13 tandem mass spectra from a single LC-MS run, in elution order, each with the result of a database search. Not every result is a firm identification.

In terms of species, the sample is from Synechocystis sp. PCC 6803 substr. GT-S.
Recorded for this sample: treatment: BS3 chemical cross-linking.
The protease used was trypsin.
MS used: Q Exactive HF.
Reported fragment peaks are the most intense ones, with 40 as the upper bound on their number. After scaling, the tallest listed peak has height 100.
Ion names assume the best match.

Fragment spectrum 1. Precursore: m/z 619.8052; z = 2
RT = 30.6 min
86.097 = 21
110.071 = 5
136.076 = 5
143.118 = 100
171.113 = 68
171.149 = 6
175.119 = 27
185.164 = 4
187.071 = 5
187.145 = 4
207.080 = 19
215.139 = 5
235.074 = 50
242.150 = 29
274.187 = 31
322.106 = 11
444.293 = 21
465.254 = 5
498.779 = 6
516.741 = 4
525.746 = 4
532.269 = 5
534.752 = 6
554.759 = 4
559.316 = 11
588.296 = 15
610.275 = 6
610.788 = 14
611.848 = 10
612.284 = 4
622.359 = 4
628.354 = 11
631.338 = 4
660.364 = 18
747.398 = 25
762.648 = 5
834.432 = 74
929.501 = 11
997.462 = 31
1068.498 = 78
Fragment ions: y(1) +R (175.119), y(2) +V (274.187), y(4) +GL (444.293), y(5) +D (559.316), y(6) +T (660.364), y(7) +S (747.398), y(8) +S (834.432), y(9) +M(diox) (997.462), y(10) +A (1068.498), y(10)^2+ (534.752), b(2) +AV (171.113), b(3) +A (242.150), y(10)-H2O^2+ (525.746), a(2) (143.118), internal AM(diox)-CO (207.080), internal AM(diox) (235.074), internal AM(diox)S (322.106), imm(L/I) (86.097)
Match: AVAM(diox)SSTDGLVR
Chance of being right: 90%
Protein match: ATP synthase subunit beta (atpD, P26527); Protein positions: 66-77

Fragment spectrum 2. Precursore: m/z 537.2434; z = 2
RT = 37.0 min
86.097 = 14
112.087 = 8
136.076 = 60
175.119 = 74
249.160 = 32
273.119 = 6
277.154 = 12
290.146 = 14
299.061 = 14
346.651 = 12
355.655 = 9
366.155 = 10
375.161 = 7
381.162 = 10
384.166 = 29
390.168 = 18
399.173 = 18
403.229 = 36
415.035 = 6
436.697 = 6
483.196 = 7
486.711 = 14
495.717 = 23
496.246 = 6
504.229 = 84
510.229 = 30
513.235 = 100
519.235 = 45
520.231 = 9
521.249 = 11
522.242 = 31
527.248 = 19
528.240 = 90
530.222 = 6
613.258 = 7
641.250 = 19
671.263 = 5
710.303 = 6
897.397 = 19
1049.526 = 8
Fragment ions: y(1) +R (175.119), y(2) +D (290.146), y(3) +L (403.229), y(5) +GE(al) (613.258), y(6) +P (710.303), y(6)^2+ (355.655), y(7)^2+ +S (399.173), b(2) +YL (277.154), b(6) (671.263), y(2)-NH3 (273.119), y(6)-H2O^2+ (346.651), y(7)-H2O^2+ (390.168), a(2) (249.160), parent-H2O^2+ (528.240), imm(L/I) (86.097), imm(R-NH3) (112.087), imm(Y) (136.076)
Match: YLSPGELDR + an aluminium ion in place of three protons (+23.958 Da) (site open)
Chance of being right: 90%
Protein match: Allophycocyanin alpha chain (apcA, Q01951); Protein positions: 17-25

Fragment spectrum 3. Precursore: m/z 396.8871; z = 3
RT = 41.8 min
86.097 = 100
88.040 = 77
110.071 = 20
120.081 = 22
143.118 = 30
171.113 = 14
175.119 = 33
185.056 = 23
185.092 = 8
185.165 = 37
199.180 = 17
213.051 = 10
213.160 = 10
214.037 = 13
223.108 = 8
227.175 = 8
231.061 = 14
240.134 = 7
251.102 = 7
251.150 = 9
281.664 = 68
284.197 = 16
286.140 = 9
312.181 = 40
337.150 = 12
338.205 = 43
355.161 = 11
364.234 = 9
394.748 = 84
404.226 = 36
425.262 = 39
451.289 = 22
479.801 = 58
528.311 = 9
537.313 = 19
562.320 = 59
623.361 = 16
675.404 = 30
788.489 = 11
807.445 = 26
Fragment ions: y(1) +R (175.119), y(2) +H (312.181), y(3) +I (425.262), y(4) +H (562.320), y(4)^2+ (281.664), y(5) +L (675.404), y(5)^2+ (338.205), y(6) +L (788.489), y(6)^2+ (394.748), y(7)^2+ +I (451.289), y(8)^2+ +G (479.801), y(9)^2+ +N(deam) (537.313), b(2) +DN(deam) (231.061), b(2)-H2O (213.051), b(2)-NH3 (214.037), a(1) (88.040), internal GI-CO (143.118), internal GI (171.113), internal IL-CO (199.180), internal IL (227.175), internal LH (251.150), internal GIL (284.197), internal N(deam)GI (286.140), internal LLH (364.234), imm(L/I) (86.097), imm(H) (110.071)
Match: DN(deam)GILLHIHR
Chance of being right: 99%
Protein match: Ribulose bisphosphate carboxylase large chain (cbbL, P54205); Protein positions: 281-290

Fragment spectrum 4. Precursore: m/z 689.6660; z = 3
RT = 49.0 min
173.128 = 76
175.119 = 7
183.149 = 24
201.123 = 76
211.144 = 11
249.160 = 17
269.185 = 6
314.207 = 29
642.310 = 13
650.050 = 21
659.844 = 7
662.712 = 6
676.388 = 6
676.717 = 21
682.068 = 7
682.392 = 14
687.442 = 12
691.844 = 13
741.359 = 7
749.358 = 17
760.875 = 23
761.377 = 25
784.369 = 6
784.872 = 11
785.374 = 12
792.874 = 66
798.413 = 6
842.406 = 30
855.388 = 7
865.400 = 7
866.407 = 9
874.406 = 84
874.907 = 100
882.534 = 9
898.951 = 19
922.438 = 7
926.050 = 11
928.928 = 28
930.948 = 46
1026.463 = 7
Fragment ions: y(6) (798.413), y(15)^2+ (855.388), y(16)^2+ +F (928.928), b(2) +PI (211.144), a(2) (183.149)
Match: PIFNDNGSGMHVHQSLWK
Chance of being right: 50%

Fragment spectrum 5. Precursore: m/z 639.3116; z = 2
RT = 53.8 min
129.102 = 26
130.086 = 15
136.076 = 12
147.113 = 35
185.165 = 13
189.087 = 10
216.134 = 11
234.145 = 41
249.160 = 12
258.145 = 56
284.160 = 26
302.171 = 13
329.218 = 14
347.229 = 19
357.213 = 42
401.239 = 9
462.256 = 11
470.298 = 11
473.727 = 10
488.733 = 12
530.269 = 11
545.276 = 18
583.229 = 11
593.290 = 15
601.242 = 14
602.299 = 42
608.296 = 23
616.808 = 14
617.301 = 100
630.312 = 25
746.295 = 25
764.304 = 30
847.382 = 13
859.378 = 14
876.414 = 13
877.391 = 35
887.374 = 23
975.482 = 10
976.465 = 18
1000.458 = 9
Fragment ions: y(1) +K (147.113), y(2) +S (234.145), y(3) +L (347.229), y(4) +D (462.256), y(5) +D(al) (601.242), y(6) +Y (764.304), y(7) +I (877.391), y(8) +V (976.465), y(8)^2+ (488.733), y(9)^2+ +L (545.276), b(2) +ST (189.087), b(3) +L (302.171), b(4) +V (401.239), y(1)-H2O (129.102), y(1)-NH3 (130.086), y(2)-H2O (216.134), y(3)-H2O (329.218), y(5)-H2O (583.229), y(6)-H2O (746.295), y(7)-H2O (859.378), b(3)-H2O (284.160), parent-H2O^2+ (630.312), imm(Y) (136.076)
Match: STLVIYDDLSK + an aluminium ion in place of three protons (+23.958 Da) (site open)
Chance of being right: 90%
Protein match: ATP synthase subunit alpha (atpA, P27179); Protein positions: 256-266

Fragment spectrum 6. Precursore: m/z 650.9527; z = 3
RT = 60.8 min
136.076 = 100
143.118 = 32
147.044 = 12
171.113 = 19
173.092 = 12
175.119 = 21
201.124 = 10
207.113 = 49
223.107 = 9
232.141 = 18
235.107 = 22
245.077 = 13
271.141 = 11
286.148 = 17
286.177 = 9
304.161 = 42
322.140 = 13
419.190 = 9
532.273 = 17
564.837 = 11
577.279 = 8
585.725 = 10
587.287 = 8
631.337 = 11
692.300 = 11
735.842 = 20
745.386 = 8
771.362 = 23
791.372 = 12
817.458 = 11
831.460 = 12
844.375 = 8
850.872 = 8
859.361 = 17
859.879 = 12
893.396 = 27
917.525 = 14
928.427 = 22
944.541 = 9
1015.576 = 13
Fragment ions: y(1) +R (175.119), y(2) +E (304.161), y(3) +D (419.190), y(4) +L (532.273), y(5) +V (631.337), y(6) +N (745.386), b(2) +YA (235.107), b(3) +S (322.140), y(2)-H2O (286.148), a(2) (207.113), internal DE (245.077), imm(Y) (136.076)
Match: YASYALIAADNNVLDER, carrying an iron(III) ion in place of three protons (+52.911 Da) at an undetermined site
Chance of being right: 90%
Protein match: Allophycocyanin subunit beta-18 (apcF, P74551); Protein positions: 92-108

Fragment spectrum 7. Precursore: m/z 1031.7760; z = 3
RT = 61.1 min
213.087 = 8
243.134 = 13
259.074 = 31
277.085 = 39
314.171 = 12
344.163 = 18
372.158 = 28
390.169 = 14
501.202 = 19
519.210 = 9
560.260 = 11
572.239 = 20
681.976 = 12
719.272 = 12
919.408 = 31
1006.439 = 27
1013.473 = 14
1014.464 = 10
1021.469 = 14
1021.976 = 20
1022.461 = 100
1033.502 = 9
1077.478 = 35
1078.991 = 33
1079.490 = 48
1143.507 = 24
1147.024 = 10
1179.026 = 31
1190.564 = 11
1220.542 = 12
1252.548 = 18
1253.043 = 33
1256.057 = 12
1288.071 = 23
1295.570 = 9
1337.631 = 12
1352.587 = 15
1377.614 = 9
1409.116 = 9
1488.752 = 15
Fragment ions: y(4) (560.260), y(7) +PFD (919.408), y(8) +S (1006.439), y(9) +A (1077.478), y(10) +I (1190.564), y(11) +F (1337.631), y(18)^2+ (1021.469), y(19)^2+ +D (1078.991), y(20)^2+ +E (1143.507), y(21)^2+ +A (1179.026), y(21)-CH4SO^2+ (1147.024), b(6)-H2O (719.272), internal IEA (314.171), y(18)^2+ iso1 (1021.976), y(19)^2+ iso1 (1079.490)
Match: EMIEAM(diox)AEDSSLNSTDFIASPFDHM(ox)TR
Chance of being right: 30%
Alternative assignments: EM(diox)IEAMAEDSSLNSTDFIASPFDHM(ox)TR (10%)
The peaks do not settle the modification site.

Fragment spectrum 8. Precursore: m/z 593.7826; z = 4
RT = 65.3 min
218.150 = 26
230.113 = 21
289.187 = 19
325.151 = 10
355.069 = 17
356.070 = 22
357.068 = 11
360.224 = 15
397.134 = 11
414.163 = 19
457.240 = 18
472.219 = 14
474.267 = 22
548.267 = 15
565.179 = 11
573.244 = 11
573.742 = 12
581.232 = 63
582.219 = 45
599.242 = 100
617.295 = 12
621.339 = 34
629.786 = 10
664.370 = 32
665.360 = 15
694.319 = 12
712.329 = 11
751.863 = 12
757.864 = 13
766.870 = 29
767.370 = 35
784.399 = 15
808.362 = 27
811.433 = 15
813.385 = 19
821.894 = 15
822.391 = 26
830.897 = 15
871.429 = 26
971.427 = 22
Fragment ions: y(2) +AK (218.150), y(3) +A (289.187), y(4) +A (360.224), y(5) +N (474.267), y(6) +F (621.339), y(7) +Y (784.399), y(8) +S (871.429), y(14)^2+ (766.870), y(15)^2+ +Q (830.897), b(6) (599.242), b(7) +I (712.329), y(5)-NH3 (457.240), y(7)-NH3 (767.370), y(14)-H2O^2+ (757.864), y(15)-H2O^2+ (821.894), y(15)-NH3^2+ (822.391), b(6)-H2O (581.232), b(6)-NH3 (582.219), b(7)-H2O (694.319), internal PSND (414.163)
Match: QGPSNDIQGLELPQSYFNAAAK + an aluminium ion in place of three protons (+23.958 Da) (site open)
Chance of being right: 40%

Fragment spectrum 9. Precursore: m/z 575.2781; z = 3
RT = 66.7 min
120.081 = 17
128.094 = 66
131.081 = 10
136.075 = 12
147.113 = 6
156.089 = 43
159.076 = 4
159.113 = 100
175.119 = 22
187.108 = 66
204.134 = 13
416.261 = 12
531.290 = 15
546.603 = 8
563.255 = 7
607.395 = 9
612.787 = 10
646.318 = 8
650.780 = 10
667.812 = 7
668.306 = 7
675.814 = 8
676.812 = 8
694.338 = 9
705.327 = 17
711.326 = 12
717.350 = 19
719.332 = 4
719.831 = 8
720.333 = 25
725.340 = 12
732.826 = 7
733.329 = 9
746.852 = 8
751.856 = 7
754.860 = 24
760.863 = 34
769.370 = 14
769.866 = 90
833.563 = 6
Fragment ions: no assignments
Match: unassigned

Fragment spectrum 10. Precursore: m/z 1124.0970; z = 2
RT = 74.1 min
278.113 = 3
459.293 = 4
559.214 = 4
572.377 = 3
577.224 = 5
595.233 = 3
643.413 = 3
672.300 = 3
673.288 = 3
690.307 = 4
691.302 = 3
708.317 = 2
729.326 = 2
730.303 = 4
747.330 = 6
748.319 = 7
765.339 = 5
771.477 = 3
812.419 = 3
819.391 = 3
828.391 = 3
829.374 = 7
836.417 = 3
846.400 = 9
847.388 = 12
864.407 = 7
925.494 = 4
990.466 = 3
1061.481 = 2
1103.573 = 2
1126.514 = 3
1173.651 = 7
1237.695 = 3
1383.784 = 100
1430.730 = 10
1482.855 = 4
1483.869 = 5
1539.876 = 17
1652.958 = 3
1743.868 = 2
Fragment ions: y(4) (459.293), y(5) +I (572.377), y(6) +A (643.413), y(7) +Q (771.477), y(11) (1173.651), y(13) +PI (1383.784), y(14) +V (1482.855), y(15) +G (1539.876), y(16) +L (1652.958), b(5) (595.233), b(6) +L (708.317), b(7) +G (765.339), b(8) +V (864.407), b(5)-H2O (577.224), b(6)-H2O (690.307), b(7)-H2O (747.330), b(7)-NH3 (748.319), b(8)-H2O (846.400), b(8)-NH3 (847.388), a(8) (836.417), internal YN (278.113), y(14) iso1 (1483.869)
Match: ETYNSLGVPISS(fo)TVQAIQAIK
Chance of being right: 15%
Alternative assignments: ETYNSLGVPIS(fo)STVQAIQAIK (15%); ETYNSLGVPISST(fo)VQAIQAIK (5%)
The peaks do not settle the modification site.

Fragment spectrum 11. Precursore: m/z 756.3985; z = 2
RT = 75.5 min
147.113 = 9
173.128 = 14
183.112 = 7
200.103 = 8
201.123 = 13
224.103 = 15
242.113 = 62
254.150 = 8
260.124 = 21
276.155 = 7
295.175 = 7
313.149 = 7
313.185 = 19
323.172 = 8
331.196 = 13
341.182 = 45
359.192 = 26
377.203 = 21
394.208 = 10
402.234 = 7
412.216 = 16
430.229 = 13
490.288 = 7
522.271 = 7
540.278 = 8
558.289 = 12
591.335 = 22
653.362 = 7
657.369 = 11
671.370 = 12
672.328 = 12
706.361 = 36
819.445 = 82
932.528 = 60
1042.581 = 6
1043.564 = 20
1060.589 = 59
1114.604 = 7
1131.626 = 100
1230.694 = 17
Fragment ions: no assignments
Match: unassigned

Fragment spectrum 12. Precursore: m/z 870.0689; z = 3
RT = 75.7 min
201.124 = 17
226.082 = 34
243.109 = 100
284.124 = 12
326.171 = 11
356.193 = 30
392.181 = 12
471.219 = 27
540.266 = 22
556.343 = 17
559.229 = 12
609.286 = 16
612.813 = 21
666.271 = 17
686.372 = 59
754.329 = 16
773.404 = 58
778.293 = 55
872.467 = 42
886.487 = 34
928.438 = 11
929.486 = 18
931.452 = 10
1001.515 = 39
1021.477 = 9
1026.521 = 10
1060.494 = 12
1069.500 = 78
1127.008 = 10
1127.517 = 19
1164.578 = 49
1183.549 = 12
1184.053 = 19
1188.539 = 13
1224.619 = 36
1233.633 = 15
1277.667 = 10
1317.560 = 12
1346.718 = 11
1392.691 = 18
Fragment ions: y(6) (686.372), y(7) +S (773.404), y(8) +L (886.487), y(9) +D (1001.515), y(10) +Y (1164.578), y(11) +I (1277.667), y(12) +D (1392.691), y(19)^2+ (1069.500), y(20)^2+ +D (1127.008), y(21)^2+ +I (1183.549), b(2) +NQ (243.109), b(3) +I (356.193), b(4) +D (471.219), y(2)-NH3 (201.124), y(19)-H2O^2+ (1060.494), b(2)-NH3 (226.082), internal PGE (284.124), internal IDP (326.171), internal DIY (392.181), internal PEELA (540.266), y(20)^2+ iso1 (1127.517), y(21)^2+ iso1 (1184.053)
Match: NQIDPGEPLDVDIYDLSPEELAK with a calcium ion in place of two protons (+37.947 Da) (unlocalised)
Chance of being right: 90%
Protein match: Glutamine synthetase (glnA, P77961); Protein positions: 388-410

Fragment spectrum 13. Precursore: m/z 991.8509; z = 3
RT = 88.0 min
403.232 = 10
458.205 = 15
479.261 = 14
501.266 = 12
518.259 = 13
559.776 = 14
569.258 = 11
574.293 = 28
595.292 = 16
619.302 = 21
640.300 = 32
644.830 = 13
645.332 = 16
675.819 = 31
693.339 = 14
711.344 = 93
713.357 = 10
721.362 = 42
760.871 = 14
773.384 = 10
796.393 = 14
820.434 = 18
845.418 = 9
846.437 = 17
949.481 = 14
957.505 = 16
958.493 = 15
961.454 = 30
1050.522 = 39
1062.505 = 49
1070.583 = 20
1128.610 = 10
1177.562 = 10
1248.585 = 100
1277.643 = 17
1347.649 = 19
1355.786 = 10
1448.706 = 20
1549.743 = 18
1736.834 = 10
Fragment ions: y(6) (721.362), y(7) +V (820.434), y(8) +E (949.481), y(9) +T (1050.522), y(11) +NL (1277.643), b(5) (574.293), b(6) +A (645.332), b(7) +Q (773.384), b(9) +AL (957.505), b(10) +I (1070.583)
Match: IAEPYAQALIGLAQQQNLTEVFGDNLR as its M+1 isotope
Chance of being right: 35%
Alternative assignments: IAEPYAQALIGLAQ(deam)QQNLTEVFGDNLR (20%); IAEPYAQALIGLAQQ(deam)QNLTEVFGDNLR (15%); IAEPYAQALIGLAQQQ(deam)NLTEVFGDNLR (15%)
Protein match: ATP synthase subunit delta (atpH, P27180); Protein positions: 10-36